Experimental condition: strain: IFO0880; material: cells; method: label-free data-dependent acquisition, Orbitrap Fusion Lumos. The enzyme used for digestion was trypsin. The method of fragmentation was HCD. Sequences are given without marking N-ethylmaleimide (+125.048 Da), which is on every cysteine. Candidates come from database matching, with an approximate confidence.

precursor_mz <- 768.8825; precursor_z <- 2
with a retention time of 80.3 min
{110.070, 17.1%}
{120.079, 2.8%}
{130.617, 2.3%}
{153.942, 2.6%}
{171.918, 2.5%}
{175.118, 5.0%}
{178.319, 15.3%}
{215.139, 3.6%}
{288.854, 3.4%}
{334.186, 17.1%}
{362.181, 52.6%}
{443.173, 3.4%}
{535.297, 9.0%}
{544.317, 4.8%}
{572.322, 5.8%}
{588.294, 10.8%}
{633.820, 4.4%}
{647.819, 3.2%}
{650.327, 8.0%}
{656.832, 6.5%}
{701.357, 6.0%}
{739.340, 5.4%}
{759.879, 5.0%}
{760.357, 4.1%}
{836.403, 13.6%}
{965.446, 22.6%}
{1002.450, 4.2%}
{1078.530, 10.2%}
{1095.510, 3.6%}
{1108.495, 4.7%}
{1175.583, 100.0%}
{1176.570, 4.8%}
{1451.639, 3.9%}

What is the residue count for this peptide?
A total of 12 residues.

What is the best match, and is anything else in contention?
(pyro)-QLHPIEWDNFVR, probability 0.99

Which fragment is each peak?
y1 at 175.118 | y4 at 535.297 | y5 at 650.327 | y6 at 836.403 | y7 at 965.446 | y8 at 1078.530 | y9 at 1175.583 | y9 2+ at 588.294 | y10 2+ at 656.832 | b3 at 362.181 | b5 at 572.322 | b6 at 701.357 | y10-H2O 2+ at 647.819 | a3 at 334.186 | precursor-H2O 2+ at 759.879 | imm H at 110.070 | imm F at 120.079

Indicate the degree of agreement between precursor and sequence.
Error in ppm: -1.1 (calculated m/z 768.8833).

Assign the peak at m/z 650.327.
What appears at m/z 650.327 is y5, namely the last 5 residues (DNFVR), charge 1+.